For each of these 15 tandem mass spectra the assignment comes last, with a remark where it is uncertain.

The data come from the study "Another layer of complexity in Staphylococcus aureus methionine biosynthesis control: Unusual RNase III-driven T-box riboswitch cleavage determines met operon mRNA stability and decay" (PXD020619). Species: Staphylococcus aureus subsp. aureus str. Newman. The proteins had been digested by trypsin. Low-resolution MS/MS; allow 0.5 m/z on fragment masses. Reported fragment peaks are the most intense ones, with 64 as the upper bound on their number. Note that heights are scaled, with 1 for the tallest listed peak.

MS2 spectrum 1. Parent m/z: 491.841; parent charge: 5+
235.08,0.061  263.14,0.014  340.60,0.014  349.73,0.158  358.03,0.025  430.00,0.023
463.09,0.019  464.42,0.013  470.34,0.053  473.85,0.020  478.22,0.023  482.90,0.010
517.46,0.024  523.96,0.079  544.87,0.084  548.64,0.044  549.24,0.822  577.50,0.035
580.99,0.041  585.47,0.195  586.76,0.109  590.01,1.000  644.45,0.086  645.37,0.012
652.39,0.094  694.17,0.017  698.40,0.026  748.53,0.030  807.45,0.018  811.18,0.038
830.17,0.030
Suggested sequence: VYTHFEEYVTDHVHPMTALR(+10) [high]
Peak labels: 349.73 (y6^2); 586.76 (b14^3); 652.39 (y16^3); 644.45 (y11^2); 235.08 (a2); 470.34 (y4); 811.18 (b13^2); 698.40 (y6); 517.46 (y13^3); 430.00 (y11^3); 263.14 (b2)

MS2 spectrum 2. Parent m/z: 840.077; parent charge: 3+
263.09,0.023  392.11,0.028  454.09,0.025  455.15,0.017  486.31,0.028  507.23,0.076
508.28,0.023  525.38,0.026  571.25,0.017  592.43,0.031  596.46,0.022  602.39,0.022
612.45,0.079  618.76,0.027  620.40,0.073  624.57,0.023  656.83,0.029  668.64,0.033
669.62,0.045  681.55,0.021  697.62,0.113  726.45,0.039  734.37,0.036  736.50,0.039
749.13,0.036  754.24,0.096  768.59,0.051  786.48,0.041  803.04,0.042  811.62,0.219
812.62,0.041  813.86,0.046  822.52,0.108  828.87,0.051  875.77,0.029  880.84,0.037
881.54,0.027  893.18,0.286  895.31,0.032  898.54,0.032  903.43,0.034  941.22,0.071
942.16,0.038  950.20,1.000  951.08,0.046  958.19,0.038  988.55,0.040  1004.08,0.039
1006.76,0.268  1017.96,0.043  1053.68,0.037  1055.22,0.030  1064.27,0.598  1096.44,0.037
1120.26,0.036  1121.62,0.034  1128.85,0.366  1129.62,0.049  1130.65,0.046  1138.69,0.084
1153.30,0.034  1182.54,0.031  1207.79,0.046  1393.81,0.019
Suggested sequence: DFEDINYDLGIGLGVYDIHSPR(+10) [very high]
Peak labels: 950.20 (y17^2); 1064.27 (y19^2); 1128.85 (y20^2); 893.18 (y16^2 or b16^2); 1006.76 (y18^2); 811.62 (y15^2 or b15^2); 697.62 (y13^2); 754.24 (y14^2); 612.45 (y11^2); 507.23 (b4); 620.40 (b5); 1053.68 (y9); 1182.54 (b10); 392.11 (b3); 263.09 (b2); 508.28 (b4 isotope); 1393.81 (y13)

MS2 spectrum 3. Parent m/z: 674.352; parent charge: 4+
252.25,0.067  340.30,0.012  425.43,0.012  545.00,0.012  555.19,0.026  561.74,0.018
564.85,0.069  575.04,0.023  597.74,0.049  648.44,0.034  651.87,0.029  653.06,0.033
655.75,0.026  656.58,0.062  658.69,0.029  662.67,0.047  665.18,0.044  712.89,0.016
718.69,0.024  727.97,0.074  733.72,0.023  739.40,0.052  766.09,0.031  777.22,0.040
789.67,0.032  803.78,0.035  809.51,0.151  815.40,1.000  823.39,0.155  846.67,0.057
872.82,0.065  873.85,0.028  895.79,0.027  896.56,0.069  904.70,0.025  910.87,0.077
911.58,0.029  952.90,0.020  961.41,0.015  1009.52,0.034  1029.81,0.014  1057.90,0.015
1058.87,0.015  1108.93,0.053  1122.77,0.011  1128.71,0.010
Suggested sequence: NLTGHGVGLSLHEAPAHVLNYFDPK(+8) [very high]
Peak labels: 815.40 (b23^3); 823.39 (y14^2 or y23^3); 809.51 (b23-NH3^3 or b23-H2O^3); 252.25 (y2); 846.67 (b17^2); 1009.52 (b20^2)

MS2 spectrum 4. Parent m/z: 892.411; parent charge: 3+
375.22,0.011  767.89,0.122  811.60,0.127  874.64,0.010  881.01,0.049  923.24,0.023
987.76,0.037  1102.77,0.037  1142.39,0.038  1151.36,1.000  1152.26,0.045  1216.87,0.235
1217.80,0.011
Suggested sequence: DQMPTEEEQFEAYK(+8)EVLEAMGGK(+8) [low]
Peak labels: 1151.36 (y20^2); 1216.87 (y21^2); 811.60 (y21^3); 767.89 (y20^3); 1102.77 (y19^2); 987.76 (y17^2); 375.22 (b3)

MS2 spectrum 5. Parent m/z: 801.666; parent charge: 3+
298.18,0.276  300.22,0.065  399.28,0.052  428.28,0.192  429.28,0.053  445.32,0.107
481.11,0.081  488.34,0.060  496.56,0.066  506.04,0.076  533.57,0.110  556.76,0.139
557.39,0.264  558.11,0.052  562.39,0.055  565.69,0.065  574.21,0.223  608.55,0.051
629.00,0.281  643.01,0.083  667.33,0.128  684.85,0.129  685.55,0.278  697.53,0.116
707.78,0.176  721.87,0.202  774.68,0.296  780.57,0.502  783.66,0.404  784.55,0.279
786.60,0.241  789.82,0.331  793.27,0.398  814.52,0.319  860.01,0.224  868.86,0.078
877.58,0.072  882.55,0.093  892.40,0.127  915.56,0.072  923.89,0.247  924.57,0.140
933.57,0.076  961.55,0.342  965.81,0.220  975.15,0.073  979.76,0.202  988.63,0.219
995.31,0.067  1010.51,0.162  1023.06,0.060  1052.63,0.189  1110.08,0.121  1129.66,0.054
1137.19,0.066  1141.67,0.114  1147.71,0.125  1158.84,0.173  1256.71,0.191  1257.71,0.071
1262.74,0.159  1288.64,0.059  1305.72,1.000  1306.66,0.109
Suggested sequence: IGETHEGASQMDWM(ox)EQEQDR(+10) [very high]
Peak labels: 961.55 (y7); 814.52 (y6); 629.00 (b12^2); 685.55 (y5); 557.39 (y4); 923.89 (b16^2); 786.60 (b14-H2O^2); 860.01 (b15^2 or y14-H2O^2); 988.63 (b17^2); 979.76 (b17-H2O^2); 721.87 (b13^2); 428.28 (y3); 1256.71 (b12); 1052.63 (y17^2 or b18^2); 1010.51 (b10); 1262.74 (y9); 1147.71 (y8); 1110.08 (b19^2); 697.53 (y10^2); 1141.67 (b11); 882.55 (b9); 868.86 (y14^2); 506.04 (b10^2); 933.57 (y15^2); 1257.71 (b12 isotope); 562.39 (b11-H2O^2); 1129.66 (y8-H2O); 429.28 (y3 isotope)

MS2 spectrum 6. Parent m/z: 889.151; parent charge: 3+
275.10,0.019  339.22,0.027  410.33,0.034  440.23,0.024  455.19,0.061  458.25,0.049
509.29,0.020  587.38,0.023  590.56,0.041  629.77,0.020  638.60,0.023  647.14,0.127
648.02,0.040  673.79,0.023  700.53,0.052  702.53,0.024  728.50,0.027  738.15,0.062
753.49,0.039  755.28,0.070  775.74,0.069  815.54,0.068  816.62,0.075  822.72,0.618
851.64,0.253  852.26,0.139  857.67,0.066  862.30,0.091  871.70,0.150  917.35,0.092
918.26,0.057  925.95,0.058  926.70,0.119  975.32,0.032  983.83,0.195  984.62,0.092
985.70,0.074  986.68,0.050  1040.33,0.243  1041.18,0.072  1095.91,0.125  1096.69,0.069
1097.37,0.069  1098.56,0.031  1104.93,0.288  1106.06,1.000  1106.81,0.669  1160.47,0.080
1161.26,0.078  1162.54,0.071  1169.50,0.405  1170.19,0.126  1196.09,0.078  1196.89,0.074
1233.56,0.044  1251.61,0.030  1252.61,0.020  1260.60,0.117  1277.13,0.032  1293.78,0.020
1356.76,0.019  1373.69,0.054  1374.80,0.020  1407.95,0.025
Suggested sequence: ISKEELDQTLTDLH(cam)KENLLLQK [moderate] / ISKEELDQTLTDLHK(cam)ENLLLQK [very low]
Peak labels (top candidate): 822.72 (y20^3); 1169.50 (y19^2); 1104.93 (y18^2); 851.64 (y21^3); 1040.33 (y17^2); 983.83 (y16^2); 647.14 (y10^2); 1095.91 (y18-H2O^2 or y18-NH3^2); 1260.60 (b21^2); 917.35 (y15-H2O^2 or y15-NH3^2); 862.30 (y14^2); 1196.09 (b20^2); 815.54 (b7); 857.67 (y7); 925.95 (y15^2); 1373.69 (b12); 700.53 (b6); 458.25 (b4); 590.56 (y9^2); 728.50 (y6); 1407.95 (y11); 440.23 (b4-H2O); 587.38 (b5); 629.77 (b11^2); 1374.80 (b12 isotope); 275.10 (y2)

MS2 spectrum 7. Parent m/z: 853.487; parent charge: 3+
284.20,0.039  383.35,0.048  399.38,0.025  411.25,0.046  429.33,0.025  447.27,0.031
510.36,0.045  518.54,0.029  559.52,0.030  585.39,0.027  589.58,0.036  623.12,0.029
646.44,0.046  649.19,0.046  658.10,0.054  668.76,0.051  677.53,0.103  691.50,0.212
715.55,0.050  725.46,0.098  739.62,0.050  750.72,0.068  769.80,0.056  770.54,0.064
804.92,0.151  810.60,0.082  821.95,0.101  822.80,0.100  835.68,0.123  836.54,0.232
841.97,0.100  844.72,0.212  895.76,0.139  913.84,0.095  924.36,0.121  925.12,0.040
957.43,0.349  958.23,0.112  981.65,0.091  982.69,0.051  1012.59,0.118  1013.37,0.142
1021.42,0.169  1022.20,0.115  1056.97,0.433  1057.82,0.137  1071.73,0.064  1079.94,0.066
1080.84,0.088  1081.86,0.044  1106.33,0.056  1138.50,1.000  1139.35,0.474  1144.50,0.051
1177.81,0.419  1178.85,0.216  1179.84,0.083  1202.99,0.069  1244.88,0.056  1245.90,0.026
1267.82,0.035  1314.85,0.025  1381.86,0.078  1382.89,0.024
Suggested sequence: FK(+8)YAQSLNVNAHPVIVGPITFVK(+8) [very high]
Peak labels: 1138.50 (y21^2); 1056.97 (y20^2); 1177.81 (y11); 957.43 (y18^2); 1178.85 (y11 isotope); 691.50 (b12^2); 1021.42 (y19^2); 895.76 (b16^2); 924.36 (b17^2); 913.84 (y17^2); 981.65 (y9); 1080.84 (y10); 1381.86 (b12); 1202.99 (b22^2); 750.72 (y14^2); 658.10 (y12^2); 982.69 (y9 isotope); 383.35 (y3-H2O); 646.44 (b5); 1081.86 (y10 isotope); 284.20 (b2); 589.58 (y11^2); 447.27 (b3); 623.12 (b11^2); 429.33 (b3-H2O); 1314.85 (y12); 1382.89 (b12 isotope)

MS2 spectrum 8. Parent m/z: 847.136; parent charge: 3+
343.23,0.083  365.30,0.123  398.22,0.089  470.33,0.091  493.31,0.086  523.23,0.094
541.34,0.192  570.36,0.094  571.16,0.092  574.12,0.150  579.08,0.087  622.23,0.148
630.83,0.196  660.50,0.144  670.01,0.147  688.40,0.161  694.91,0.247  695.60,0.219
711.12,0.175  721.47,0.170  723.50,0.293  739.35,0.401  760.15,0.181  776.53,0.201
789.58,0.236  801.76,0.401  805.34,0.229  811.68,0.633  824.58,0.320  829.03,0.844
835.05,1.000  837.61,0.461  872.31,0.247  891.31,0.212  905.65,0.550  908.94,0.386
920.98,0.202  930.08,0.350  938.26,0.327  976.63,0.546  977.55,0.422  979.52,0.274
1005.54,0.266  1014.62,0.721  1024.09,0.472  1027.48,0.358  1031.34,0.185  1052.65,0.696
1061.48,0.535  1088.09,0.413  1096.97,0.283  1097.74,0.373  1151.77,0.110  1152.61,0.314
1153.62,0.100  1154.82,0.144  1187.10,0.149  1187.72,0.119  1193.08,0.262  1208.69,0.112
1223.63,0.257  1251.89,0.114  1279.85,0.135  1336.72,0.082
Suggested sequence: K(+8)GGSVSPVELANIAGVDITTEQPLK(+8) [very high]
Peak labels: 1052.65 (y9); 1024.09 (b21^2); 1088.09 (b22^2); 801.76 (b17^2); 908.94 (b19^2); 824.58 (y7); 723.50 (y6); 1193.08 (b24^2 or y24-H2O^2); 694.91 (b15^2); 789.58 (y15^2); 630.83 (b13^2); 1279.85 (y12); 365.30 (y3); 1208.69 (y11); 1151.77 (y10); 493.31 (y4)

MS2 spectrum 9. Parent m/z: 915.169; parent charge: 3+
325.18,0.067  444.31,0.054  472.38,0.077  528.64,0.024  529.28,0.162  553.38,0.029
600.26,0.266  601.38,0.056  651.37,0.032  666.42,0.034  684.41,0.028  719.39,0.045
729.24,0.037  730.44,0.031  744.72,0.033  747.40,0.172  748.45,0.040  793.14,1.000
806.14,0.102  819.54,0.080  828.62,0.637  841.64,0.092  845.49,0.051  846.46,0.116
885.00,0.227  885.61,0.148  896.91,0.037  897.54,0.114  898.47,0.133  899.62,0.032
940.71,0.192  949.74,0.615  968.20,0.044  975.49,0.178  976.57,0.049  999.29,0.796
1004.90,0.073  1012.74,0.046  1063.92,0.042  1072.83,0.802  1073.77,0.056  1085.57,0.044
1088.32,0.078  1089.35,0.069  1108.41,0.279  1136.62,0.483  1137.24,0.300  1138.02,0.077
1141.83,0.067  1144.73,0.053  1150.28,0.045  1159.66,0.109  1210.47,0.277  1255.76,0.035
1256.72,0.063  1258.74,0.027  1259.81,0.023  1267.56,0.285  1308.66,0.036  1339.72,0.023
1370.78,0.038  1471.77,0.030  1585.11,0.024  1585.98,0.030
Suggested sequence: (+26)-LANFGAFVEIAPGVQGLVHISEIAHK [high]
Peak labels: 793.14 (y15^2); 1072.83 (y20^2); 999.29 (y19^2); 828.62 (y16^2); 949.74 (y18^2); 1136.62 (y22^2); 1267.56 (y24^2); 1108.41 (y21^2); 1210.47 (y23^2); 600.26 (b6); 885.00 (y17^2); 940.71 (y18-H2O^2); 975.49 (b9); 747.40 (b7); 529.28 (b5); 846.46 (b8); 1159.66 (b11); 819.54 (y16-H2O^2); 472.38 (b4); 325.18 (b3); 1256.72 (b12); 601.38 (b6 isotope); 444.31 (a4); 976.57 (b9 isotope); 719.39 (a7); 748.45 (b7 isotope); 744.72 (y14^2); 684.41 (y6)

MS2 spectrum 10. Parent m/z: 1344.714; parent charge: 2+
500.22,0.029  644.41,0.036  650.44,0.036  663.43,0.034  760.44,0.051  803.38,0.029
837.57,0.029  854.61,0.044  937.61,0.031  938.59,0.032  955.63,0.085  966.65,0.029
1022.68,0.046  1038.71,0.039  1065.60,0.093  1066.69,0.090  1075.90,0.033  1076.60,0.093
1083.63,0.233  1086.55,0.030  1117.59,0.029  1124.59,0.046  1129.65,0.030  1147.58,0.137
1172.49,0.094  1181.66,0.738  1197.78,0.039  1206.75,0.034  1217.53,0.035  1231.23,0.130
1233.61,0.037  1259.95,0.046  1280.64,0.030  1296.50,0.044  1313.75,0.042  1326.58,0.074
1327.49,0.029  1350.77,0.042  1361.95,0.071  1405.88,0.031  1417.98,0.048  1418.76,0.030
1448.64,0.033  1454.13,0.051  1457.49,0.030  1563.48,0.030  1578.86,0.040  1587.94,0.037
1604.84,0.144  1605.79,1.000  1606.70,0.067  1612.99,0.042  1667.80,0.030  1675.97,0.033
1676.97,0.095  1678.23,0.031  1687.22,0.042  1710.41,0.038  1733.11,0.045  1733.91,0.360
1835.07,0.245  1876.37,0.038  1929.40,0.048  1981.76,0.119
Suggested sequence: LNVPLIGFTGAPFTLASYMIEGGPSK(+8) [high]
Peak labels: 1605.79 (y15); 1181.66 (y23^2); 1733.91 (y17); 1835.07 (y18); 1083.63 (b11); 1147.58 (y11); 1231.23 (y24^2); 1981.76 (y19); 1676.97 (y16); 1065.60 (b11-H2O); 1076.60 (y10); 955.63 (b9); 1606.70 (y15 isotope); 854.61 (b8); 1612.99 (b16); 1587.94 (y15-H2O); 650.44 (b6); 938.59 (b9-NH3); 937.61 (b9-H2O); 1129.65 (y11-H2O); 837.57 (b8-NH3)

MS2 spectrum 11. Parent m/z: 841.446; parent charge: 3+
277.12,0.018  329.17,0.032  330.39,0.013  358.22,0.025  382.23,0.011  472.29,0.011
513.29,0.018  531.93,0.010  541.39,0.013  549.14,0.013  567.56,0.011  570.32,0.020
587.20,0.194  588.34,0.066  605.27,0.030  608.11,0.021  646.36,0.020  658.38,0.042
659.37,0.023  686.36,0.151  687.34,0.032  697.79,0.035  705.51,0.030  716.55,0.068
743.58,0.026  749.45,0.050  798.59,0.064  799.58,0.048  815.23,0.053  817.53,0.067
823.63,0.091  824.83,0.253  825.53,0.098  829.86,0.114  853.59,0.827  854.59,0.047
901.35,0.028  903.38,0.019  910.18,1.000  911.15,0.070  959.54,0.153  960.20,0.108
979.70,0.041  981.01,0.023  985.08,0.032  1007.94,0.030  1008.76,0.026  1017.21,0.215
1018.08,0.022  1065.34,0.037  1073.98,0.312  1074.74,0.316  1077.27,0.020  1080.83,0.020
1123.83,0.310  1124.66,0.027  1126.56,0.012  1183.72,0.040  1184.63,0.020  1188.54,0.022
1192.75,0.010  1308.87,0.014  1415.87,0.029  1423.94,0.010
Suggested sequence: EFVNDVLGPQDDITK(+8)FEYLK(+8)K(+8) [very high]
Peak labels: 910.18 (y15^2); 853.59 (y14^2); 1073.98 (y18^2); 1123.83 (y19^2); 824.83 (y13^2); 1017.21 (y17^2); 587.20 (b5-H2O); 959.54 (y16^2); 686.36 (b6-H2O); 716.55 (y18^3); 817.53 (b7); 588.34 (b5-H2O isotope); 798.59 (y20^3); 979.70 (y7); 605.27 (b5); 358.22 (b3-H2O); 277.12 (b2)

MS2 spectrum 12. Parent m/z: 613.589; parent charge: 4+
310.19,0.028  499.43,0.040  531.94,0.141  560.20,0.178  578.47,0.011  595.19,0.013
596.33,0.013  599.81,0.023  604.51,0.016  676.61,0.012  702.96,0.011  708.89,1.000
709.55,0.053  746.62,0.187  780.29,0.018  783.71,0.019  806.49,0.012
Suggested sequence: LTIPTEPNLYK(+8)ELAEHPNVVR(+10) [low]
Peak labels: 708.89 (y18^3); 746.62 (y19^3); 310.19 (b3-H2O); 599.81 (y15^3)

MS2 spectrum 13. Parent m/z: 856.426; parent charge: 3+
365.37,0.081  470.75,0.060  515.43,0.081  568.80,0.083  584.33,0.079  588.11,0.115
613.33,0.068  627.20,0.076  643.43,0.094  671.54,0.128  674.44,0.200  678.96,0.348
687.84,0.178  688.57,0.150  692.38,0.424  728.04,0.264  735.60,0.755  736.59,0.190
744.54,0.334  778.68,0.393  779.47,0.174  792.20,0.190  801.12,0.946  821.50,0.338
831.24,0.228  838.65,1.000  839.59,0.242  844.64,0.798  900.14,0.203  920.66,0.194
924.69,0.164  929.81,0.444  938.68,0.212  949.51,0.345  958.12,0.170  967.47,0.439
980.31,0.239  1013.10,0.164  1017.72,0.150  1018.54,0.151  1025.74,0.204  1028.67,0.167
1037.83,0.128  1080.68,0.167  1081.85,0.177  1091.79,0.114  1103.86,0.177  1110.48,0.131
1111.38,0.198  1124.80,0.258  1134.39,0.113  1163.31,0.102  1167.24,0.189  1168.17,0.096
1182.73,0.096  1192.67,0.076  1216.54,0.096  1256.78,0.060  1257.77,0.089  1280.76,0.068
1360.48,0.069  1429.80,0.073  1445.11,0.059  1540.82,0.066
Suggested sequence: LHLNDLHDSEISLISTSGTFSDR(+10) [very high]
Peak labels: 801.12 (b14^2); 844.64 (b15^2); 735.60 (y20^3 or b13-H2O^2); 967.47 (y9); 692.38 (y6); 678.96 (b19^3 or b12-H2O^2); 744.54 (b13^2); 728.04 (b20^3); 938.68 (b17^2); 792.20 (b14-H2O^2); 687.84 (b12^2); 958.12 (b18-H2O^2); 1080.68 (y10); 1017.72 (b19^2); 1134.39 (b21^2); 1280.76 (y12)

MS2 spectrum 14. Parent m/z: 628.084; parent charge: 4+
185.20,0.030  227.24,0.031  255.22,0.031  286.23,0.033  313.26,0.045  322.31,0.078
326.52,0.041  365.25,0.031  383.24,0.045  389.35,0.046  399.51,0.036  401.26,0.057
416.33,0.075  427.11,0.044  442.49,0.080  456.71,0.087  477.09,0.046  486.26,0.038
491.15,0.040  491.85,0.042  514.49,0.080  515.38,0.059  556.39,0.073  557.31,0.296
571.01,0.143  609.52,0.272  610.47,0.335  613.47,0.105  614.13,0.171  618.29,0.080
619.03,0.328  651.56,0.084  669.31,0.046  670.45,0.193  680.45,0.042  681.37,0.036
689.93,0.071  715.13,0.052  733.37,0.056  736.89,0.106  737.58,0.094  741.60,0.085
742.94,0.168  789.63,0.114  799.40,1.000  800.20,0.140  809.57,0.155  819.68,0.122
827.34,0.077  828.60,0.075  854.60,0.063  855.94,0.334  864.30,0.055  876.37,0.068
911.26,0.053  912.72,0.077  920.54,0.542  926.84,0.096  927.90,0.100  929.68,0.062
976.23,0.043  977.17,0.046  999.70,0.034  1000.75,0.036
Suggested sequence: IELR(+10)GDDPK(+8)VVDEILELDEQR(+10) [very high]
Peak labels: 799.40 (y6); 920.54 (b16^2); 855.94 (b15^2); 557.31 (y4); 670.45 (y5); 614.13 (b16^3); 742.94 (b13^2); 809.57 (b7); 442.49 (y3); 977.17 (b17^2); 313.26 (y2); 185.20 (y1)

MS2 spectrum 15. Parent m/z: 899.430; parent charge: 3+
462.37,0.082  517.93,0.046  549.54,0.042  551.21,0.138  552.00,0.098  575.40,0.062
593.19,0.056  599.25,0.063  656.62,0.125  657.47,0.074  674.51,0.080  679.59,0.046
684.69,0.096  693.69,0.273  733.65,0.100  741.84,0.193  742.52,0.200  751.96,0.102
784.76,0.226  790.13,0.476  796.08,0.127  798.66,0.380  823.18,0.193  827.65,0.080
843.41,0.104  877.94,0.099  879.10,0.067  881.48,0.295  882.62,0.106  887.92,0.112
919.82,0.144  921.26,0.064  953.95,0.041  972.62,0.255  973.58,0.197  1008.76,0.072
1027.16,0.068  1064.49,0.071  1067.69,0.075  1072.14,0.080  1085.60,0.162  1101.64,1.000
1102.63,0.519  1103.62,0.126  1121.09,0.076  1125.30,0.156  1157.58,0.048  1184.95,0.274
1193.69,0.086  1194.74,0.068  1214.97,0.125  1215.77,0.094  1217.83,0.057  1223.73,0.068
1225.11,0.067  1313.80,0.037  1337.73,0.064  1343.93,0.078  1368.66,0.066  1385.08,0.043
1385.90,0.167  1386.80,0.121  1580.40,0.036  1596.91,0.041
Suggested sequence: EGVVAVDHMFEGNPIPVNYNMMPK(+8) [moderate]
Peak labels: 1101.64 (y9); 1102.63 (y9 isotope); 798.66 (b15^2); 693.69 (b13^2); 1385.90 (b13); 1085.60 (b10); 1214.97 (y10 or b11); 656.62 (y11^2); 1386.80 (b13 isotope); 887.92 (b17-H2O^2); 684.69 (b13-H2O^2); 1067.69 (b10-H2O); 953.95 (b18^2)